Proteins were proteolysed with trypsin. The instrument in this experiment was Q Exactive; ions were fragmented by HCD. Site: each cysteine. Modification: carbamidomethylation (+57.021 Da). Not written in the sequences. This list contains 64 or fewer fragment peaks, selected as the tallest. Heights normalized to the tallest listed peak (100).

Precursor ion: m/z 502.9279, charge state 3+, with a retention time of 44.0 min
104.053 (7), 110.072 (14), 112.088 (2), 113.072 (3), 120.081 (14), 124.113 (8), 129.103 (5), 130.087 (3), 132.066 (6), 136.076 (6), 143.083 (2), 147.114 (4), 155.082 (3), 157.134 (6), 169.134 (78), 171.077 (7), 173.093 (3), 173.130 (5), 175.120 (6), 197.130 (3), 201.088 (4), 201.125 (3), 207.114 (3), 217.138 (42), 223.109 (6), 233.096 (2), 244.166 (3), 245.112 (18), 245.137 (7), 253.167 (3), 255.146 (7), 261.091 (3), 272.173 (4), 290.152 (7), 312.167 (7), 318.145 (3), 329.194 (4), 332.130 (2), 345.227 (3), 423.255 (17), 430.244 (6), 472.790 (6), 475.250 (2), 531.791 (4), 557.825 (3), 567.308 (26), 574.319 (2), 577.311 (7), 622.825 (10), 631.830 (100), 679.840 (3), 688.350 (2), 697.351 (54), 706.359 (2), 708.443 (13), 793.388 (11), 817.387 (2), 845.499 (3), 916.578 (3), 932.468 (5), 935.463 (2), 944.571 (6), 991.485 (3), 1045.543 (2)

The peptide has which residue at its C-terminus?
Arginine [R].

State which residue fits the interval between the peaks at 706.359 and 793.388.
Spacing 87.029 -> serine (S), residue mass 87.032.

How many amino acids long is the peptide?
Its length is 13 residues.

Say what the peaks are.
175.120 y1
272.173 y2
329.194 y3
430.244 y4
577.311 y5
706.359 y6
793.388 y7
475.250 y8 2+
531.791 y9 2+
567.308 y10 2+
631.830 y11 2+
697.351 y12 2+
245.137 b2
255.146 y2-NH3
312.167 y3-NH3
207.114 y4-NH3 2+
688.350 y6-H2O
932.468 y8-NH3
1045.543 y9-NH3
622.825 y11-H2O 2+
217.138 a2
155.082 int GP
173.093 int EA-CO
201.088 int EA
233.096 int ME-CO
261.091 int ME
332.130 int MEA
104.053 imm(M)
112.088 imm(R-NH3)
120.081 imm(F)

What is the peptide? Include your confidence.
LMEALRSEFTGPR
Estimated probability: 99%

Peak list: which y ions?
y1, y2, y3, y4, y5, y6, y7, y8, y9, y10, y11 and y12.